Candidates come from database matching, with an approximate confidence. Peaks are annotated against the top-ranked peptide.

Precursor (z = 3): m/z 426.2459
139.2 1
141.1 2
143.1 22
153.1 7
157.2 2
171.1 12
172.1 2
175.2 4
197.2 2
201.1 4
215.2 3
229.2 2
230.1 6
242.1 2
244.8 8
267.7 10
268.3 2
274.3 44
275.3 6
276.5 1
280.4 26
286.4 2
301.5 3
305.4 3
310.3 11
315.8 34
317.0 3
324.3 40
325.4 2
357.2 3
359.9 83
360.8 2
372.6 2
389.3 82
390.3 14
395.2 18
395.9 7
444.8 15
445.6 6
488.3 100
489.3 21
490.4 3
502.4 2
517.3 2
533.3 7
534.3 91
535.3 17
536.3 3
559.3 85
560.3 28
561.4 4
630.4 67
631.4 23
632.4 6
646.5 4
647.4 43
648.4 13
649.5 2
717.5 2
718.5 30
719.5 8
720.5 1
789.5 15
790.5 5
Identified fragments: {"y1": 175.2, "y2": 274.3, "y3": 389.3, "y4": 488.3, "y4 2+": 244.8, "y5": 559.3, "y5 2+": 280.4, "y6": 630.4, "y6 2+": 315.8, "b2": 534.3, "b2 2+": 267.7, "b3": 647.4, "b3 2+": 324.3, "b4": 718.5, "b4 2+": 359.9, "b5": 789.5, "b5 2+": 395.2, "b6 2+": 444.8, "b2-NH3": 517.3, "y3 isotope": 390.3, "y4 isotope": 489.3, "b2 isotope": 535.3, "y5 isotope": 560.3, "y6 isotope": 631.4, "b3 isotope": 648.4, "b4 isotope": 719.5, "b5 isotope": 790.5}
Top hit: (+304.21)-NDLAAVDVR (prob. 90%)
Formula: C47[13C]7H93N16[15N]O18
Theoretical neutral mass: 1275.7090 Da
Precursor error: +5.4 ppm
Matched intensity: 86%
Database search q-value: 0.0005

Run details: The sample was sourced from Rattus rattus. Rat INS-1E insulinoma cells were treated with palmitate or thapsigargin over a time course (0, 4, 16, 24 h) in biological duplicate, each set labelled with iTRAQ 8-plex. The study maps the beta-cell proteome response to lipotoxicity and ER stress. Experimental condition: material: INS-1E insulinoma cells; strain: INS-1E. Proteins were digested with trypsin. Instrument used: LTQ Orbitrap Velos. Fragmentation used: CID. Low-resolution MS/MS; allow 0.5 m/z on fragment masses.